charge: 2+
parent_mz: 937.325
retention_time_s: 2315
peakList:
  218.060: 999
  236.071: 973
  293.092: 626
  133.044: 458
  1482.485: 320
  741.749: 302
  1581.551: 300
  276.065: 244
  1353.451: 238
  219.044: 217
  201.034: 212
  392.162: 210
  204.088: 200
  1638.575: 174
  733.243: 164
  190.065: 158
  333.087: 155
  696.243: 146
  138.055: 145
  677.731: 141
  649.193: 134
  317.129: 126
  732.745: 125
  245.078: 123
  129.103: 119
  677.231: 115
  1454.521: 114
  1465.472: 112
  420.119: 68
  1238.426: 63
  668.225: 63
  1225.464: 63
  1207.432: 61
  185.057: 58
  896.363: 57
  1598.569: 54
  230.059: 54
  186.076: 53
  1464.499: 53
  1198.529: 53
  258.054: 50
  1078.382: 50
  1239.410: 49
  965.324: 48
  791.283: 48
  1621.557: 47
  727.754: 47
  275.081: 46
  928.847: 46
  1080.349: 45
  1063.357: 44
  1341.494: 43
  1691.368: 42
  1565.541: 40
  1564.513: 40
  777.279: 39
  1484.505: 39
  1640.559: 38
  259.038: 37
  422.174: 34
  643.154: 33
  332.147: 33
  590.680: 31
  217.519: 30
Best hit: C[Carbamidomethyl]DGSNDC[Carbamidomethyl]RDGTDEVGC[Carbamidomethyl]G
How sure: 99%
Other candidates: n/a
Modifications: carbamidomethylation on C1, carbamidomethylation on C7 and carbamidomethylation on C16
Intensity explained: 77%
Backbone bonds with an ion: 11 of 16
Species: Nematostella vectensis
Measured neutral mass: 1872.635 Da
Termini: one end was not made by the enzyme
Residues whose order the peaks leave open: C1-D2, N5-D6, C7-R8, G10-T11, C16-G17
Interpreted peaks: y2-H2O = 218.06, y2 = 236.07, y3 = 293.09, a1 = 133.04, b13 = 1482.49, b13^2 = 741.75, b14 = 1581.55, b2 = 276.07, b12 = 1353.45, y4 = 392.16, b15 = 1638.58, b13-NH3^2 = 733.24, b3 = 333.09, b12^2 13C = 677.73, b6 = 649.19, int(VGC[Carbamidomethyl]) = 317.13, b13-H2O^2 = 732.75, int(DE) = 245.08, b12^2 = 677.23, y13 = 1454.52, b13-NH3 = 1465.47, b4 = 420.12, b11 = 1238.43, b12-H2O^2 = 668.23, y11 = 1225.46, y11-H2O = 1207.43, y15 = 1598.57, b13-H2O = 1464.50, b2-H2O = 258.05, b8 = 965.32, b14^2 = 791.28, b15-NH3 = 1621.56, y13^2 = 727.75, y3-H2O = 275.08, b9 = 1080.35, b14-NH3 = 1564.51

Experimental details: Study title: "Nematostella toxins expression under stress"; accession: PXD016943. organism=Nematostella vectensis. The proteins underwent trypsin digestion. Setup: Q Exactive, HCD.